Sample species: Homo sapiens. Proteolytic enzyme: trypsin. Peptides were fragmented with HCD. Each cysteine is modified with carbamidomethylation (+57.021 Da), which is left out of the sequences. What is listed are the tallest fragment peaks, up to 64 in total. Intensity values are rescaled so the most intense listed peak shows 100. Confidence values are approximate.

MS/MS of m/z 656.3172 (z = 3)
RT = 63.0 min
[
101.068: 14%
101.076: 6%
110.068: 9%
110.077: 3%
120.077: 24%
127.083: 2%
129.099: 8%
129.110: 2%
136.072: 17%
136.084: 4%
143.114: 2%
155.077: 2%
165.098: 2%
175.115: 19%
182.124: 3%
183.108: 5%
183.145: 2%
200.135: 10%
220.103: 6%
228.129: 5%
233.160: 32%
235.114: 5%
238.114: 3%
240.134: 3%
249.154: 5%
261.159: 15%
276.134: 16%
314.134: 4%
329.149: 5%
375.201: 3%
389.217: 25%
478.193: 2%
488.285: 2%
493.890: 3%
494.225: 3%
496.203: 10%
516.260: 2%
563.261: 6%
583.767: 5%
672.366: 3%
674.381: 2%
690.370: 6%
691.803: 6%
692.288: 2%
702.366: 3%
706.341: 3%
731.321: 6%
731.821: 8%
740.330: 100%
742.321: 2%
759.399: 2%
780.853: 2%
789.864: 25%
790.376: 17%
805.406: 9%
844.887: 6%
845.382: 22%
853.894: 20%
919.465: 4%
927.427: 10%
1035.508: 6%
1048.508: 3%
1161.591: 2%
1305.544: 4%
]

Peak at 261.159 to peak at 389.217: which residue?
The two peaks differ by 128.058; this matches glutamine (Q), residue mass 128.059.

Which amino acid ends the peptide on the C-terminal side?
R = arginine.

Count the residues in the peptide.
It contains 16 residues.

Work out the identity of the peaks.
y5: 690.370
y9(2+): 583.767
y11(2+) +SE: 691.803
y12(2+) +P: 740.330
y13(2+) +V: 789.864
y14(2+) +Q: 853.894
y15(2+) +F: 927.427
b2 +IF: 261.159
b3 +Q: 389.217
b4 +V: 488.285
b6 +PS: 672.366
y12-H2O(2+): 731.321
y12-NH3(2+): 731.821
y13-H2O(2+): 780.853
y14-H2O(2+): 844.887
y14-NH3(2+): 845.382
FQ internal: 276.134
PSE internal: 314.134
FQV internal: 375.201
DIMR internal: 516.260

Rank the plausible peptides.
- IFQVPSEMTEDIMRDR (confidence 99%)